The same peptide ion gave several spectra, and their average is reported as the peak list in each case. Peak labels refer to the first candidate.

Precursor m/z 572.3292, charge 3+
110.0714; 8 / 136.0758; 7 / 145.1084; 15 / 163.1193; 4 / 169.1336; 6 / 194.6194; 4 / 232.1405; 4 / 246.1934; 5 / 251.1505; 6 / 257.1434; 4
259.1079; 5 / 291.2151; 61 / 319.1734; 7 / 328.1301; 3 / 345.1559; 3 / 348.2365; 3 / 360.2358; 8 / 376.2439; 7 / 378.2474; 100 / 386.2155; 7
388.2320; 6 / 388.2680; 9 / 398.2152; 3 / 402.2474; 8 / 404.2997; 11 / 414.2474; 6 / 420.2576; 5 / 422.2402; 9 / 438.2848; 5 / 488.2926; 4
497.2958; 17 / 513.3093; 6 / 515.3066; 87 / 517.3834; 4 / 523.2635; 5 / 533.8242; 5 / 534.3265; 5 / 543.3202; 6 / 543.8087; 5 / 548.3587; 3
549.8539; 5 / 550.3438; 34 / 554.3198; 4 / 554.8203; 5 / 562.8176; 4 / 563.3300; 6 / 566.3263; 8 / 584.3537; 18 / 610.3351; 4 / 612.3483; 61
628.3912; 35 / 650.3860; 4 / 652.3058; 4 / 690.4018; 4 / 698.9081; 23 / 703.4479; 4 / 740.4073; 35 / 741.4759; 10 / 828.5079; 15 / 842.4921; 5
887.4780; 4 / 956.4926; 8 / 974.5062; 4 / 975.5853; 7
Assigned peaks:
110.0714,immonium H
145.1084,whole tag
232.1405,b1
251.1505,internal LH
291.2151,y1
319.1734,b2
360.2358,y2-H2O
378.2474,y2
388.2320,a3
398.2152,b3-H2O
422.2402,internal PPVQ
488.2926,y7++
497.2958,y3-H2O
515.3066,y3
543.3202,y8-H2O++
543.8087,y8-NH3++
566.3263,parent-H2O+++
584.3537,a5
612.3483,b5
628.3912,y4
650.3860,y10++
690.4018,y11-NH3++
698.9081,y11++
740.4073,b6
741.4759,y5
828.5079,y6
887.4780,b7
956.4926,b8-H2O
974.5062,b8
975.5853,y7
Possible identities:
  (itraq4)-SSPPVQFSLLHSK(itraq4) (near certain)
Mods: an iTRAQ 4-plex tag on the N-terminus and an iTRAQ 4-plex tag on K13; Elemental formula: C73[13C]6H127N19[15N]2O21; Monoisotopic mass: 1713.9657 Da; Residues the ladder does not order: P4-V5

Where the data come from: The material is from Plasmodium falciparum. Acquired with HCD fragmentation.